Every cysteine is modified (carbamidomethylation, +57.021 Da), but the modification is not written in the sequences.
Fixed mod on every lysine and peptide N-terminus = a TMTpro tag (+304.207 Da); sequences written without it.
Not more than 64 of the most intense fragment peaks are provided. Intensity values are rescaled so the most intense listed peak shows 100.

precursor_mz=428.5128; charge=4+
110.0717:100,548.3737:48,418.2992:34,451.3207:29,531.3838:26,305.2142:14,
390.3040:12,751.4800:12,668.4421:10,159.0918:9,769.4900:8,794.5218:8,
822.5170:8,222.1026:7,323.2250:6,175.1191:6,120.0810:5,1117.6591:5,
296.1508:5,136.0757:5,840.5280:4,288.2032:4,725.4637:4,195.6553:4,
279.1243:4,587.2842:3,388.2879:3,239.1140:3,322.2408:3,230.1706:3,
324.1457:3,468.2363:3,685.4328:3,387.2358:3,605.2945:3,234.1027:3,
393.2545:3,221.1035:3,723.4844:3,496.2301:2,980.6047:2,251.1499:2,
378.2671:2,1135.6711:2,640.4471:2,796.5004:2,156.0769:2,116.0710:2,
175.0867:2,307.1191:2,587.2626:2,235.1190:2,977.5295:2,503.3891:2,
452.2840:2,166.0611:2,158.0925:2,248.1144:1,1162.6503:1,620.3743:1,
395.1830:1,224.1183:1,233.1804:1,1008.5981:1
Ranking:
1. ILHTAWHPK, confident
PTMs: only the fixed ones; Calculated mass: 1710.0226 Da; Intensity explained: 75%; Cleavages seen: 8 of 8; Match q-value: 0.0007; Taxon: Homo sapiens; Measured neutral mass: 1710.022 Da; Residues whose order the peaks leave open: none
Annotation:
110.0717:100 = imm(H),548.3737:48 = y2,418.2992:34 = b1,451.3207:29 = y1,531.3838:26 = b2,305.2142:14 = intact tag,
390.3040:12 = a1,751.4800:12 = b4-H2O,668.4421:10 = b3,159.0918:9 = imm(W),769.4900:8 = b4,794.5218:8 = unassigned,
822.5170:8 = b5-H2O,222.1026:7 = unassigned,323.2250:6 = unassigned,175.1191:6 = unassigned,120.0810:5 = unassigned,1117.6591:5 = unassigned,
296.1508:5 = WH-CO internal,136.0757:5 = unassigned,840.5280:4 = b5,288.2032:4 = unassigned,725.4637:4 = unassigned,195.6553:4 = unassigned,
279.1243:4 = unassigned,587.2842:3 = unassigned,388.2879:3 = unassigned,239.1140:3 = HT internal,322.2408:3 = unassigned,230.1706:3 = unassigned,
324.1457:3 = WH internal,468.2363:3 = unassigned,685.4328:3 = y3,387.2358:3 = unassigned,605.2945:3 = unassigned,234.1027:3 = unassigned,
393.2545:3 = unassigned,221.1035:3 = HT-H2O internal,723.4844:3 = unassigned,496.2301:2 = HTAW internal,980.6047:2 = unassigned,251.1499:2 = LH internal,
378.2671:2 = unassigned,1135.6711:2 = unassigned,640.4471:2 = a3,796.5004:2 = unassigned,156.0769:2 = unassigned,116.0710:2 = unassigned,
175.0867:2 = unassigned,307.1191:2 = unassigned,587.2626:2 = unassigned,235.1190:2 = HP internal,977.5295:2 = unassigned,503.3891:2 = a2,
452.2840:2 = unassigned,166.0611:2 = unassigned,158.0925:2 = unassigned,248.1144:1 = unassigned,1162.6503:1 = y7-H2O,620.3743:1 = unassigned,
395.1830:1 = AWH internal,224.1183:1 = unassigned,233.1804:1 = unassigned,1008.5981:1 = b6-H2O

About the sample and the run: Species: Homo sapiens. enzyme=trypsin. The mass spectrometer used for acquisition was Q Exactive HF-X. Fragment m/z values are singly charged equivalents where a charge could be assigned, and as recorded otherwise.